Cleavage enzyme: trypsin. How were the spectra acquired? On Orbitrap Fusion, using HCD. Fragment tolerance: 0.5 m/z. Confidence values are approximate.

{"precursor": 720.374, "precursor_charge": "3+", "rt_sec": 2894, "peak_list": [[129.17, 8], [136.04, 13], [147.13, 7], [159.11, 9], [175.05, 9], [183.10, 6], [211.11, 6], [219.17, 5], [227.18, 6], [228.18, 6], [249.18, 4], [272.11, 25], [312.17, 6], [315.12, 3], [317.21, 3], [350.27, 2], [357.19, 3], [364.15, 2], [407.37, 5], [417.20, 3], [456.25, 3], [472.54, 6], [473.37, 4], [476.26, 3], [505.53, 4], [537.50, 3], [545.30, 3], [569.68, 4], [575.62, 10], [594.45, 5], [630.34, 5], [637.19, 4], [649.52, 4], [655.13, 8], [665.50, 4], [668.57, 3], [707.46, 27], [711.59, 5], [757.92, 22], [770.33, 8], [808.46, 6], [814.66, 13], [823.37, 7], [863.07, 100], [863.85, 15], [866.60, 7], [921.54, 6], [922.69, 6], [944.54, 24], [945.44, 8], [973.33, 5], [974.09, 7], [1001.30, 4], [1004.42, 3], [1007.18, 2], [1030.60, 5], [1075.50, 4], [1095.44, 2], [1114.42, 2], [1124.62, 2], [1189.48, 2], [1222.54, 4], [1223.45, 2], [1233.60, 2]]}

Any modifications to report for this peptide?
No, there is none to report.

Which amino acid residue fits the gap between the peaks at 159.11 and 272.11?
The difference is 113.00, which corresponds to leucine or isoleucine (L/I), residue mass 113.08.

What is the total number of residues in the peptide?
It contains 20 residues.

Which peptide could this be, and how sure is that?
SAIYPLTPEQDAAARASLER, 99%

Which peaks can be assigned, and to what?
136.04 (imm. Y), 159.11 (b2), 175.05 (y1), 272.11 (b3), 575.62 (y16+++ or y5), 594.45 (y11++), 707.46 (y13++), 757.92 (y14++), 814.66 (y15++), 863.07 (y16++), 944.54 (y9 or y17++), 1001.30 (y18++)

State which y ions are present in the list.
y1, y11, y13, y14, y15, y16 and y18.

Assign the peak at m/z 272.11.
The ion observed at m/z 272.11 is b3. It represents the first 3 residues (SAI), charge 1+.

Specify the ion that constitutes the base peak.
m/z: 863.07 | Ion: y16++ | Description: the last 16 residues (PLTPEQDAAARASLER), charge 2+

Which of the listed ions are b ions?
b2 and b3.